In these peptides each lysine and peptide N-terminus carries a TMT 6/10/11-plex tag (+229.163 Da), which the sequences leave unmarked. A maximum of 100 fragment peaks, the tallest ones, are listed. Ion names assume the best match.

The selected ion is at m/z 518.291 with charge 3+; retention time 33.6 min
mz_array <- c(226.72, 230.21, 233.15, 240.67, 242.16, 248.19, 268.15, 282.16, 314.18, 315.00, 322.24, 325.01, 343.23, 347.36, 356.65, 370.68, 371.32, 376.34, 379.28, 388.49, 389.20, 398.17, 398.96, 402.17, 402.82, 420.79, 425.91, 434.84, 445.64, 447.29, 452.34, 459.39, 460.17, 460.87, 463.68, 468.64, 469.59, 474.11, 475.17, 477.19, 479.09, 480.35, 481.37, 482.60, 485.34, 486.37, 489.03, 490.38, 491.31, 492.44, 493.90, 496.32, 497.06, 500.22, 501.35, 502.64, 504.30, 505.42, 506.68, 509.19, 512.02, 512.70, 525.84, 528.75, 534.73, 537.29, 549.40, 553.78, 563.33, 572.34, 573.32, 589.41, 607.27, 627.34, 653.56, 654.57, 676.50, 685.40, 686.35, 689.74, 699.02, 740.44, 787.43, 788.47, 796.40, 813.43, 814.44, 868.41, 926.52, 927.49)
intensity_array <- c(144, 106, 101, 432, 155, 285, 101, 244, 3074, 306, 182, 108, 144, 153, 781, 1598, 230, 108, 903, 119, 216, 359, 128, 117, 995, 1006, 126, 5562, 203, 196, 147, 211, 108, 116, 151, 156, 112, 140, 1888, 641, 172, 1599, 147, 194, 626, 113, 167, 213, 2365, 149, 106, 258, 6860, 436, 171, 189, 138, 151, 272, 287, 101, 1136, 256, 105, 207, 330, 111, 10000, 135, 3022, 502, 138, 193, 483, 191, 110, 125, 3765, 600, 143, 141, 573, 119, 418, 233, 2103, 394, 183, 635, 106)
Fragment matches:
m/z 485.34: y3
m/z 572.34: y4
m/z 685.40: y5
m/z 813.43: y6
m/z 926.52: y7
m/z 537.29: y8(2+)
m/z 480.35: b2
m/z 240.67: b2(2+)
m/z 627.34: b3
m/z 314.18: b3(2+)
m/z 740.44: b4
m/z 370.68: b4(2+)
m/z 434.84: b5(2+)
m/z 491.31: b6(2+)
m/z 534.73: b7(2+)
m/z 796.40: y6-NH3
m/z 525.84: b7-H2O(2+)
m/z 512.70: prec-H2O(3+)
m/z 481.37: b2+i
m/z 486.37: y3+i
m/z 573.32: y4+i
m/z 686.35: y5+i
m/z 814.44: y6+i
m/z 927.49: y7+i
Best match: LHM[Oxidation]LQISYFR, 0.99
Molecular formula: C69[13C]4H114N17[15N]O17S | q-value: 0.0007 | Protein's organism: Homo sapiens | Measured neutral mass: 1551.851 Da | Order not shown by the fragments: L1-H2, Y8-R10

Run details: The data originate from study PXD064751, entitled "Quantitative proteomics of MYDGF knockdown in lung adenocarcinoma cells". The sample originates from Homo sapiens. Proteins were subjected to digestion with trypsin. Fragmentation: CID; instrument: Orbitrap Fusion Lumos. Low-resolution MS/MS; allow 0.5 m/z on fragment masses.